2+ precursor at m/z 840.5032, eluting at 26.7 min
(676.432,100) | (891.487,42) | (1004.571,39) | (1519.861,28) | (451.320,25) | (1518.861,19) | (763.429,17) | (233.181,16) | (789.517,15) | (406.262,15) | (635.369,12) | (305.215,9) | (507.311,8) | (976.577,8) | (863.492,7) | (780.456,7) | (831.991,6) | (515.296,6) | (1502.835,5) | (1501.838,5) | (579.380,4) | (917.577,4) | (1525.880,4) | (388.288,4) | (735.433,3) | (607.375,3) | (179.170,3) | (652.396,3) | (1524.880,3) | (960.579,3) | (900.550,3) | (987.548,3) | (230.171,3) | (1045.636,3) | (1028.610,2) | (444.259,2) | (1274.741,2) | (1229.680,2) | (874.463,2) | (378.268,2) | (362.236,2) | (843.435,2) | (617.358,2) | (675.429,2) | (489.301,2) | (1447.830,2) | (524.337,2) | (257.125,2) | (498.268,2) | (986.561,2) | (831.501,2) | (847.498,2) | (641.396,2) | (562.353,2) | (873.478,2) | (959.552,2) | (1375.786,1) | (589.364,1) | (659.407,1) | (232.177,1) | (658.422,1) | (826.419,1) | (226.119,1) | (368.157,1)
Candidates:
1. (tmtpro)-TTQQQLPQK(tmtpro), 99%
Molecular formula: C61[13C]14H128N16[15N]4O22
Cleavages seen: 8 of 8
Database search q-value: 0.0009
Protein match: Splicing factor 3A subunit 1 (SF3A1, Q15459)
Organism: Homo sapiens
Measured neutral mass: 1678.992 Da
Peptide ends: one end was not made by the enzyme
Order taken from the database: none
Annotation:
(676.432,100) "y3" | (891.487,42) "b5" | (1004.571,39) "b6" | (1519.861,28) "?" | (451.320,25) "y1" | (1518.861,19) "?" | (763.429,17) "b4" | (233.181,16) "?" | (789.517,15) "y4" | (406.262,15) "b1" | (635.369,12) "b3" | (305.215,9) "whole tag" | (507.311,8) "b2" | (976.577,8) "a6" | (863.492,7) "a5" | (780.456,7) "?" | (831.991,6) "p-17^2" | (515.296,6) "?" | (1502.835,5) "?" | (1501.838,5) "?" | (579.380,4) "y2" | (917.577,4) "y5" | (1525.880,4) "?" | (388.288,4) "?" | (735.433,3) "a4" | (607.375,3) "a3" | (179.170,3) "?" | (652.396,3) "?" | (1524.880,3) "?" | (960.579,3) "?" | (900.550,3) "y5-17" | (987.548,3) "b6-17" | (230.171,3) "?" | (1045.636,3) "y6" | (1028.610,2) "y6-17" | (444.259,2) "?" | (1274.741,2) "y8" | (1229.680,2) "b8" | (874.463,2) "b5-17" | (378.268,2) "a1" | (362.236,2) "?" | (843.435,2) "?" | (617.358,2) "b3-18" | (675.429,2) "?" | (489.301,2) "b2-18" | (1447.830,2) "?" | (524.337,2) "?" | (257.125,2) "int QQ" | (498.268,2) "int QQQL" | (986.561,2) "b6-18" | (831.501,2) "p-18^2" | (847.498,2) "?" | (641.396,2) "?" | (562.353,2) "y2-17" | (873.478,2) "b5-18" | (959.552,2) "?" | (1375.786,1) "?" | (589.364,1) "?" | (659.407,1) "y3-17" | (232.177,1) "?" | (658.422,1) "y3-18" | (826.419,1) "?" | (226.119,1) "int PQ" | (368.157,1) "?"

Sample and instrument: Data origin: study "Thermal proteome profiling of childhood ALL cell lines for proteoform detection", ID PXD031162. Sample source (organism): Homo sapiens. Experimental condition: material: cells; health: childhood B cell precursor acute lymphoblastic leukemia; extract: soluble protein after heat treatment; fraction: 57. Proteolysis: trypsin. Measured on Q Exactive HF (HCD).